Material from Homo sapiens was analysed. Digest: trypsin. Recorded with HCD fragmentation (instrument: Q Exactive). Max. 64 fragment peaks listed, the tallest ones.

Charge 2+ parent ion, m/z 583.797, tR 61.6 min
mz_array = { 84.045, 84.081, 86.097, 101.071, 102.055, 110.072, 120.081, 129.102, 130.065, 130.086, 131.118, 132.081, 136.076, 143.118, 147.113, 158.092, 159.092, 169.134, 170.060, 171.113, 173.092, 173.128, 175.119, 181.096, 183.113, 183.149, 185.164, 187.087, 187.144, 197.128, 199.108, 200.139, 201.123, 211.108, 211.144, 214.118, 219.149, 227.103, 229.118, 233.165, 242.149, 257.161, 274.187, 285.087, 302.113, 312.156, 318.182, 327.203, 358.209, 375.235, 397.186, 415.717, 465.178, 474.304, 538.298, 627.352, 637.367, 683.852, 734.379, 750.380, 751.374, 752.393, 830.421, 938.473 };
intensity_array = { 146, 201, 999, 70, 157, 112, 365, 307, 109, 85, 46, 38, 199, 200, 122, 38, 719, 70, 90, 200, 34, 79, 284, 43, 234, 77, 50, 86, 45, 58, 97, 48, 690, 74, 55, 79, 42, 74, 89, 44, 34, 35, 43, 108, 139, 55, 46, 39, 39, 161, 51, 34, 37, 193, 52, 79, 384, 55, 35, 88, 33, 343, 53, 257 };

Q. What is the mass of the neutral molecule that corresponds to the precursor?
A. In daltons, 1165.579, from (m/z − 1.00728) × 2.

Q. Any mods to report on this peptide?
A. No, nothing to report.

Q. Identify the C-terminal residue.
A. The residue is arginine (R).

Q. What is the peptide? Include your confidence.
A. EVWDYVTVR
Confidence: almost certain

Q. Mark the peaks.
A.
175.12 → y1+
274.19 → y2+
375.24 → y3+
474.30 → y4+
637.37 → y5+
752.39 → y6+
938.47 → y7+
229.12 → b2+
158.09 → y1-NH3+
257.16 → y2-NH3+
358.21 → y3-NH3+
734.38 → y6-H2O+
211.11 → b2-H2O+
397.19 → b3-H2O+
102.06 → a1+
201.12 → a2+
302.11 → internal-WD
465.18 → internal-WDY
84.05 → Imm-E-H2O
136.08 → Imm-Y
159.09 → Imm-W

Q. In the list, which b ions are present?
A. b2.